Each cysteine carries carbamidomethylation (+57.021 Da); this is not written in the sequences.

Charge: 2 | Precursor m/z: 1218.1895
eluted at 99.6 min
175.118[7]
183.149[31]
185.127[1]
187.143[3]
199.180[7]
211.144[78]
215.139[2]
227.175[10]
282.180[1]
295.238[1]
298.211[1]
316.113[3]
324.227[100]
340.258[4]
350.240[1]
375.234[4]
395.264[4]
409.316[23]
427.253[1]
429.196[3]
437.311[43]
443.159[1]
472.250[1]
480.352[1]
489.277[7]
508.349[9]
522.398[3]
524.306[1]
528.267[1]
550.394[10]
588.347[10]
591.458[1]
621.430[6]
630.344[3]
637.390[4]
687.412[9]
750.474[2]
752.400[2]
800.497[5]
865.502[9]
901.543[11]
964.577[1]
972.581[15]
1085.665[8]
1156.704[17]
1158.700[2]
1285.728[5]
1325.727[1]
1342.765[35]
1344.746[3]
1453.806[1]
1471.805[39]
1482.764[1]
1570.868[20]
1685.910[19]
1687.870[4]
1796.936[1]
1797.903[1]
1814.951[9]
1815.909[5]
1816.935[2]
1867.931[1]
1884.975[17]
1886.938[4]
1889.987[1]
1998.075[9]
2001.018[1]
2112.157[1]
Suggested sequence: PLLIIAEDVEGEALATLVVNSLR
Certainty: 99%
Modified residues: none; Elemental formula: C109H187N27O35; Mass error: -1.6 ppm
Explained peaks: 324.227 b3 | 211.144 b2 | 437.311 b4 | 1471.805 y14 | 1342.765 y13 | 183.149 a2 | 409.316 a4 | 1570.868 y15 | 1685.910 y16 | 1156.704 y11 | 972.581 y9 | 901.543 y8 | 588.347 y5 | 550.394 b5 | 227.175 internal-LL | 865.502 b8 | 687.412 y6 | 1814.951 y17 | 1085.665 y10 | 175.118 y1 | 489.277 y4 | 199.180 internal-LL-28 | 621.430 b6 | 800.497 y7 | 340.258 internal-LLI | 375.234 y3 | 187.143 internal-TL-28 | 522.398 a5 | 316.113 internal-AED | 429.196 internal-IAED | 215.139 internal-TL | 750.474 b7 | 1453.806 y14-18 | 427.253 internal-IIAE | 472.250 y4-17 | 1796.936 y17-18 | 1797.903 y17-17 | 2112.157 y20 | 1325.727 y13-17 | 964.577 b9 | 185.127 internal-IA | 298.211 internal-IIA

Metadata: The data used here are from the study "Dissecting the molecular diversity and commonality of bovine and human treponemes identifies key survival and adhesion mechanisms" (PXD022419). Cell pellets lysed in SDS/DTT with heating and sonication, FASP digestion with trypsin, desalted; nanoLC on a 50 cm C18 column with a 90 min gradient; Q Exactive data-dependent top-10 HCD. The protease here was trypsin. MS instrument: Q Exactive.